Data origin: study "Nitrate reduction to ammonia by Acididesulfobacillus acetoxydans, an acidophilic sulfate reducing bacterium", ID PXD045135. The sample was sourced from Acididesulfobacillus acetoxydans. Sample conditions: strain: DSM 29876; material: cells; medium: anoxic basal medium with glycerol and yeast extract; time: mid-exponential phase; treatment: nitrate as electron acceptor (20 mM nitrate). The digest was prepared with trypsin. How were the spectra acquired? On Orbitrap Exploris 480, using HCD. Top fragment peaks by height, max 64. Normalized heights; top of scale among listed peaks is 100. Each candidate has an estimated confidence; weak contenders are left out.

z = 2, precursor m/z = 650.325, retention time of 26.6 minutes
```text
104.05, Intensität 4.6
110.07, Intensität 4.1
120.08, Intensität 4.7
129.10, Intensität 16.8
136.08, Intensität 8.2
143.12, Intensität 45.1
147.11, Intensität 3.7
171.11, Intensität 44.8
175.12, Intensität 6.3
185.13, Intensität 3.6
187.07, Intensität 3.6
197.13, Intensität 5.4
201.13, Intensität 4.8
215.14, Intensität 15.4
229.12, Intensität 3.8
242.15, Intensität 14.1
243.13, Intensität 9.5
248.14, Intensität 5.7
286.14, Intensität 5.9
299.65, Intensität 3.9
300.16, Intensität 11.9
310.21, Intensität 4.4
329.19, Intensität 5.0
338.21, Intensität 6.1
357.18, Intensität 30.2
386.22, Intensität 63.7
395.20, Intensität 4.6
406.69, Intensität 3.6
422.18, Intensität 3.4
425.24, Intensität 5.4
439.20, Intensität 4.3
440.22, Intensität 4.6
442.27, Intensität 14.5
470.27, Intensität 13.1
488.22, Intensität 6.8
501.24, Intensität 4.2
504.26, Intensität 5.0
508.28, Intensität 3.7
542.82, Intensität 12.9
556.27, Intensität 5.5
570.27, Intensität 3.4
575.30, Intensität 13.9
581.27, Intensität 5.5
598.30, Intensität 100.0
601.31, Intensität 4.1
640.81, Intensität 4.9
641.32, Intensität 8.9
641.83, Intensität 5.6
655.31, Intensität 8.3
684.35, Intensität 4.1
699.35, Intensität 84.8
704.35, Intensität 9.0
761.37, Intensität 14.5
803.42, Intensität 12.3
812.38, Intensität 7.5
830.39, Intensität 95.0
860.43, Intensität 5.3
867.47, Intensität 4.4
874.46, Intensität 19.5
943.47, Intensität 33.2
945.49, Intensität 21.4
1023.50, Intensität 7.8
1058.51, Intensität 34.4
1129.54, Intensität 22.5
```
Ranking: {"GLADLMTPDGPGR": 0.99}
Modified residues: none
Monoisotopic mass: 1298.6289 Da
Bond coverage: 10 of 12
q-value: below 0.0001
From protein: Succinate-CoA ligase (ADP-forming) (DEACI_2821, A0A8S0X6C8)
Species: Acididesulfobacillus acetoxydans
Stretches of unproven order: G1-L2, P11-G12
Assigned peaks: {"598.30": "y6", "830.39": "y8", "699.35": "y7", "386.22": "y4", "143.12": "a2", "171.11": "b2", "943.47": "y9", "357.18": "b4", "1129.54": "y11", "242.15": "b3", "300.16": "int(LAD)", "641.32": "precursor-H2O(2+)", "812.38": "y8-H2O", "175.12": "y1", "581.27": "y6-NH3", "556.27": "y11-H2O(2+)", "329.19": "y3", "201.13": "int(DL-CO)", "104.05": "immonium M", "501.24": "y5", "684.35": "b7-H2O", "601.31": "b6", "299.65": "y6(2+)", "229.12": "int(DL)", "185.13": "int(LA)", "406.69": "y8-H2O(2+)", "187.07": "int(AD)"}
Likely co-fragmented peptide: EILAAVEEEGLK (2+), giving y1 147.11, b2 243.13, y6 704.35, y7 803.42, y8 874.46, y9 945.49